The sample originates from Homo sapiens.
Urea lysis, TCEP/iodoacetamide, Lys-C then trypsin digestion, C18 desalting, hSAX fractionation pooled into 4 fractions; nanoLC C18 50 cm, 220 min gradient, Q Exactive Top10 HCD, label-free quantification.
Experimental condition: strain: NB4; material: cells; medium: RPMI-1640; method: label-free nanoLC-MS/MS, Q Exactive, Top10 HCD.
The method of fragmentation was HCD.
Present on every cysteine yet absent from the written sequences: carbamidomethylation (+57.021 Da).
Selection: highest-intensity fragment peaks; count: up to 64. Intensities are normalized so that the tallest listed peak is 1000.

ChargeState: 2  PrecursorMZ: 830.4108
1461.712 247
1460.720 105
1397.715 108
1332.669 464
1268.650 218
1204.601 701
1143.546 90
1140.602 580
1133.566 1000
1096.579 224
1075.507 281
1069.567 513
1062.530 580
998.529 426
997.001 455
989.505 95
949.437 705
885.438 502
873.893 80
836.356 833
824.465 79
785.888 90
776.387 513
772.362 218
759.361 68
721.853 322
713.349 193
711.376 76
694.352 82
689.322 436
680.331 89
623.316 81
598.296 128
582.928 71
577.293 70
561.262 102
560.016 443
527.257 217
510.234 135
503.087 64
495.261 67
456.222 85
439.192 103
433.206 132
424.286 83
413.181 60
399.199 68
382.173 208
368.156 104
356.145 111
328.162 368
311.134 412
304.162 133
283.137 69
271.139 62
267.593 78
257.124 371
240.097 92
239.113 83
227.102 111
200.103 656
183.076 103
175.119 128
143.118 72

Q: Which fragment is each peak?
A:
ion	m/z
y1	175.12
b2-NH3	183.08
b2	200.10
QQ internal	257.12
QAA internal	271.14
y2	304.16
b3-NH3	311.13
b3	328.16
QQAA internal	399.20
y3	433.21
b4-NH3	439.19
b4	456.22
b5-NH3	510.23
b5	527.26
y4	561.26
b6	598.30
y5	689.32
b7-NH3	694.35
b7	711.38
y12-H2O++	721.85
y6-CH4SO	772.36
y13-H2O++	785.89
b8	824.47
y6	836.36
y7-CH4SO	885.44
y7	949.44
y8-CH4SO	998.53
y8	1062.53
y9-CH4SO	1069.57
y9	1133.57
y10-CH4SO	1140.60
y10	1204.60
y11	1332.67
y12	1460.72

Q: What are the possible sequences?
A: AQQQAALLM[+15.9949]QQEER [very strong]

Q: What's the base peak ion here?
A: m/z 1133.566 is identified as y9, representing the last 9 residues (ALLMQQEER), charge 1+.

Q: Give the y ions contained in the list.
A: y1, y2, y3, y4, y5, y6, y7, y8, y9, y10, y11 and y12.